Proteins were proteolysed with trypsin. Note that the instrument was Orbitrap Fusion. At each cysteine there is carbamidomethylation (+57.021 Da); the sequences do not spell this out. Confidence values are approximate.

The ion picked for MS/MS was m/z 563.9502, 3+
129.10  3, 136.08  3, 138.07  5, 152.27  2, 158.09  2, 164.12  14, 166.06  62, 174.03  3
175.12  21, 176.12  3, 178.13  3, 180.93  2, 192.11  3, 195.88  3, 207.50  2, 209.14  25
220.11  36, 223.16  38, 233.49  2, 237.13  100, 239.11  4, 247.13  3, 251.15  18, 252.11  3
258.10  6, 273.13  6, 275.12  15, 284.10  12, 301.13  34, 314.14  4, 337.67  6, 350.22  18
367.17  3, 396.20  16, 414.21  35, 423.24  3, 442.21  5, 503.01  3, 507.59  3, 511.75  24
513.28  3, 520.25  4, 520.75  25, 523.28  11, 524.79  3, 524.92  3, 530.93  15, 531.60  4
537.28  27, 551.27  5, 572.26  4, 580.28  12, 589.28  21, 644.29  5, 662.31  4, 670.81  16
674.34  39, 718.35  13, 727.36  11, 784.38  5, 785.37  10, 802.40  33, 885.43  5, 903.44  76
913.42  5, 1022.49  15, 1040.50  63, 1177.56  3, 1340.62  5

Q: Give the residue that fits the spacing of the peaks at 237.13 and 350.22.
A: Gap 113.09: leucine or isoleucine (L/I), residue mass 113.08.

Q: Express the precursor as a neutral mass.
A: 1688.829 Da. Working: subtract the proton mass 1.00728 from the m/z, then multiply by 3.

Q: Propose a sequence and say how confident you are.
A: VHIYHHTQHNTFR
Match confidence: very high

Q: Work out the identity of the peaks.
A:
imm(Y)	136.08
y1-NH3+	158.09
y1+	175.12
a2+	209.14
internal-HI-CO	223.16
b2+	237.13
internal-HT	239.11
internal-HH-CO	247.13
internal-HI	251.15
internal-HN	252.11
internal-YH-CO	273.13
internal-HH	275.12
internal-YH	301.13
y5++	337.67
b3+	350.22
internal-HTQ	367.17
internal-HIY	414.21
y3+	423.24
y8-H2O++	511.75
b4+	513.28
y4-NH3+	520.25
y8++	520.75
y12+++	530.93
y4+	537.28
internal-HIYH	551.27
y9-H2O++	580.28
y9++	589.28
y10++	670.81
y5+	674.34
y11-H2O++	718.35
y11++	727.36
y6-H2O+	784.38
y6-NH3+	785.37
y6+	802.40
y7-H2O+	885.43
y7+	903.44
y8-H2O+	1022.49
y8+	1040.50
y9+	1177.56
y10+	1340.62